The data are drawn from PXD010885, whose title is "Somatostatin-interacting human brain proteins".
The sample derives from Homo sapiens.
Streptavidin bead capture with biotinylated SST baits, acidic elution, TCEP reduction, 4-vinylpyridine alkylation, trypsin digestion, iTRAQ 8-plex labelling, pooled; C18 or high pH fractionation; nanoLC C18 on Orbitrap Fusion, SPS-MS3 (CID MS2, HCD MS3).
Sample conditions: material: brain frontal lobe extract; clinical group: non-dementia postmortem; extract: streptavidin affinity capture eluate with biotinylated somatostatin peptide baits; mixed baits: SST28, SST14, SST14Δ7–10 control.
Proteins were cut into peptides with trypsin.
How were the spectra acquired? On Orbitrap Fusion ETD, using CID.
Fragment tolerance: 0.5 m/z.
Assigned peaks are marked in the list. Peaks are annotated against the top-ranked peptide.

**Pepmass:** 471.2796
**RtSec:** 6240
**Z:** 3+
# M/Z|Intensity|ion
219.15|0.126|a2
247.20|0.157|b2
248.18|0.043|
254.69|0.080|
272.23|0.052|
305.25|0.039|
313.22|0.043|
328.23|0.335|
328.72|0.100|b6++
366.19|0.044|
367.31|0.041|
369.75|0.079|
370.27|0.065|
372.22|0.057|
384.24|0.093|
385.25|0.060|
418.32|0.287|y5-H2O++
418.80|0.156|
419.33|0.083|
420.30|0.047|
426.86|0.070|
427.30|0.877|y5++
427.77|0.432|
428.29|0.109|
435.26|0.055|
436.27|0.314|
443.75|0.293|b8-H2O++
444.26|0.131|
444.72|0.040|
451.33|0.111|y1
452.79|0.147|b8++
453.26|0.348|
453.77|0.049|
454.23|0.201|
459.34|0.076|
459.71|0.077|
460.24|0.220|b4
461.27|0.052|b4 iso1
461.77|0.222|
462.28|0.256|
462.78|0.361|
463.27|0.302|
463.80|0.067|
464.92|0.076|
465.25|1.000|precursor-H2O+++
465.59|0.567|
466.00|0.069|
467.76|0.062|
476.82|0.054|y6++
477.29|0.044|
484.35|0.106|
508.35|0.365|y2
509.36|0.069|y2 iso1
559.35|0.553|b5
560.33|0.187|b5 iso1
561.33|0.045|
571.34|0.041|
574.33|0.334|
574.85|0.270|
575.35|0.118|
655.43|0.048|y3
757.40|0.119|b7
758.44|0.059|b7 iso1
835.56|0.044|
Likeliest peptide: FVNVVPTFGK[+304.2054]
Confidence in the match: 0.99
PTMs: an iTRAQ 8-plex tag on K10 | Molecular formula: C61[13C]7H106N15[15N]O16 | Calculated mass: 1410.8178 Da | Cleavages seen: 7 of 9 | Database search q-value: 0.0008 | Protein: Ubiquitin-like FUBI-ribosomal protein eS30 fusion protein (FAU, P62861) | Residues: 116-125 | Neutral mass: 1410.817 Da